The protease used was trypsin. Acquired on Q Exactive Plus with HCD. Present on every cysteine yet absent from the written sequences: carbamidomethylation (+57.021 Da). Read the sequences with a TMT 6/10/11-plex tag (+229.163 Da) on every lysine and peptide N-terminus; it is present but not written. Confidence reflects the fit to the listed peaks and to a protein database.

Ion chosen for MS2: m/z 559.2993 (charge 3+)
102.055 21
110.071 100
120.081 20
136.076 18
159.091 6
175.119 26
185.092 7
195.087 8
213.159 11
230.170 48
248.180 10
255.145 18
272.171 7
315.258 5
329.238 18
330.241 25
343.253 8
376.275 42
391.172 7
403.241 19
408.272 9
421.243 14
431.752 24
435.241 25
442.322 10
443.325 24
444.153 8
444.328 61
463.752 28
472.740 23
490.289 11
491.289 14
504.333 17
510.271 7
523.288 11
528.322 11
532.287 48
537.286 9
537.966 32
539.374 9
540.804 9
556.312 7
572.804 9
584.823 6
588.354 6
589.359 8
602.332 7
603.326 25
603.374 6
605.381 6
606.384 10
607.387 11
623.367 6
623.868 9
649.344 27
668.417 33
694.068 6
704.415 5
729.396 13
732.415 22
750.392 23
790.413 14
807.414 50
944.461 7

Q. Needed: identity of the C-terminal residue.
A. Arginine [R].

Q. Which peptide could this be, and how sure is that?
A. LM[Oxidation]LEHGFAPYPR
Estimated confidence: 0.99

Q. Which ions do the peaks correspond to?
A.
m/z 175.119: y1 +R
m/z 272.171: y2 +P
m/z 532.287: y4 +PY
m/z 603.326: y5 +A
m/z 750.392: y6 +F
m/z 807.414: y7 +G
m/z 472.740: y8++ +H
m/z 343.253: b1 +L
m/z 490.289: b2 +M[Oxidation]
m/z 603.374: b3 +L
m/z 732.415: b4 +E
m/z 463.752: b6++ +HG
m/z 537.286: b7++ +F
m/z 572.804: b8++ +A
m/z 255.145: y2-NH3
m/z 539.374: b3-CH4SO
m/z 668.417: b4-CH4SO
m/z 315.258: a1
m/z 537.966: parent-CH4SO+++
m/z 195.087: int. HG
m/z 102.055: imm E
m/z 110.071: imm H
m/z 120.081: imm F
m/z 136.076: imm Y
m/z 230.170: whole tag

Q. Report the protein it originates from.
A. D-alanyl-D-alanine dipeptidase (E8L03_08555, A0ABX6NG12), residues 200 to 211.

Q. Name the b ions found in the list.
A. b1, b2, b3, b4, b6, b7 and b8.

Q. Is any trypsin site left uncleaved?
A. No, none.